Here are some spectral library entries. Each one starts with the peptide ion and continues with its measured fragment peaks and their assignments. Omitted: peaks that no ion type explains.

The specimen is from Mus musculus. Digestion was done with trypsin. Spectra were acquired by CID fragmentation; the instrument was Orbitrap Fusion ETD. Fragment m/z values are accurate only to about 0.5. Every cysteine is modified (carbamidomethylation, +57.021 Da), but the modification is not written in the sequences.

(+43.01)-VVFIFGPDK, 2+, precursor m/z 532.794
416.26 : 100 [y4]
823.49 : 99 [y7]
649.37 : 93 [b5]
524.13 : 84 [parent-H2O++]
502.36 : 70 [b4]
563.37 : 54 [y5]
922.55 : 42 [y8]
824.47 : 27 [y7 iso1]
242.14 : 25 [b2]
650.42 : 22 [b5 iso1]
359.23 : 22 [y3]
676.43 : 22 [y6]
706.42 : 20 [b6]
389.24 : 19 [b3]
503.41 : 15 [b4 iso1]
417.22 : 14 [y4 iso1]
923.49 : 13 [y8 iso1]
412.39 : 9 [y7++]
564.34 : 8 [y5 iso1]
707.38 : 7 [b6 iso1]
677.29 : 5 [y6 iso1]
631.38 : 4 [b5-H2O]
398.29 : 4 [y4-H2O]
Conf.: strong